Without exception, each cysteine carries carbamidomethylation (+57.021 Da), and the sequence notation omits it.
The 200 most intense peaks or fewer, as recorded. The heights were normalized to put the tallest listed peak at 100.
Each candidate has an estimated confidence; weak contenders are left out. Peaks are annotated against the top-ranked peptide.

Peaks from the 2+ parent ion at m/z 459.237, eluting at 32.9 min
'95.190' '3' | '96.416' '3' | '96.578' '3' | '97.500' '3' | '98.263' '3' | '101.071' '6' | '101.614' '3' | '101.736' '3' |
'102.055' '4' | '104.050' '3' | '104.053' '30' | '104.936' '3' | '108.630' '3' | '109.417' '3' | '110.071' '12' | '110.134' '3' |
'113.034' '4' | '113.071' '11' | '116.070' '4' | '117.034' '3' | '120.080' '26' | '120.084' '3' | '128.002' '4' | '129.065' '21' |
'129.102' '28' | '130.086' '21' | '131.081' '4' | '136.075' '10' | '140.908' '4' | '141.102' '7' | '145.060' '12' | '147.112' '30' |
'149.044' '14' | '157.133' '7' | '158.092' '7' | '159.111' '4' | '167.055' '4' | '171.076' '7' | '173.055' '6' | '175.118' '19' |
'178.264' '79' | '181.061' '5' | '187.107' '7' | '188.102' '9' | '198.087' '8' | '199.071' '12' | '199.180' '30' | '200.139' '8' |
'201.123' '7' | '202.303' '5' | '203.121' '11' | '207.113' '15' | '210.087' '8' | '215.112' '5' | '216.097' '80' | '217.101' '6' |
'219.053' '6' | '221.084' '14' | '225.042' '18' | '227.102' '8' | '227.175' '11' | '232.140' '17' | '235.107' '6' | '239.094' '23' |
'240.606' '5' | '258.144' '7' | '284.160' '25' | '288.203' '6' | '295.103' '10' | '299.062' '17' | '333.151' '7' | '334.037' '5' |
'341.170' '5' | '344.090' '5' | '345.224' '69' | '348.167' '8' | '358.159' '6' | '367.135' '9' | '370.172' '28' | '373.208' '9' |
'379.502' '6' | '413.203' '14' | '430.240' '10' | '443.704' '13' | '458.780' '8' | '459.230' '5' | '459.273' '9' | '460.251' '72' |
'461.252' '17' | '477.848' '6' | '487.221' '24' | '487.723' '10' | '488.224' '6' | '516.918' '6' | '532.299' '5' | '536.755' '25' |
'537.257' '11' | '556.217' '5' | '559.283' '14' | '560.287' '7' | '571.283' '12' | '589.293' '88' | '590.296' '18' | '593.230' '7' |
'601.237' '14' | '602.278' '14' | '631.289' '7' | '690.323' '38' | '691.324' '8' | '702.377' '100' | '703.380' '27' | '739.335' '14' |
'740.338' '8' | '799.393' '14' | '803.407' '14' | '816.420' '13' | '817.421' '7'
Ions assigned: 175.12 (y1 +R), 232.14 (y2 +G), 345.22 (y3 +I), 589.29 (y5 +ED), 702.38 (y6 +L), 816.42 (y7 +N), 216.10 (b2 +TN), 158.09 (y1-NH3), 215.11 (y2-NH3), 571.28 (y5-H2O), 799.39 (y7-NH3), 198.09 (b2-H2O), 199.07 (b2-NH3), 188.10 (a2), 358.16 (internal LED), 102.06 (E immonium), 217.10 (b2 M+1), 590.30 (y5 M+1), 703.38 (y6 M+1), 817.42 (y7 M+1)
Proposed sequence: TNLEDIGR
Estimated probability: 0.99
Modified residues: none
Chemical formula: C37H64N12O15
Backbone bonds with an ion: 6 of 7
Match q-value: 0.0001
From protein: Elongation factor Ts, mitochondrial (TSFM, A0A2I3LG40)
Precursor neutral mass: 916.459 Da
Stretches of unproven order: E4-D5

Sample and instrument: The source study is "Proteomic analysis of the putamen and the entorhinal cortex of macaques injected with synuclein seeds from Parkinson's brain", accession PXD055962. Putamen and entorhinal cortex patches lysed in RIPA; 5 µg protein short SDS-PAGE, in-gel trypsin digestion, peptide extraction; label-free LC-MS/MS on Orbitrap Fusion Lumos. Experimental condition: organism: Papio (baboon). Peptides were generated by digestion with trypsin. Mass spectrometer Orbitrap Fusion Lumos, fragmentation HCD.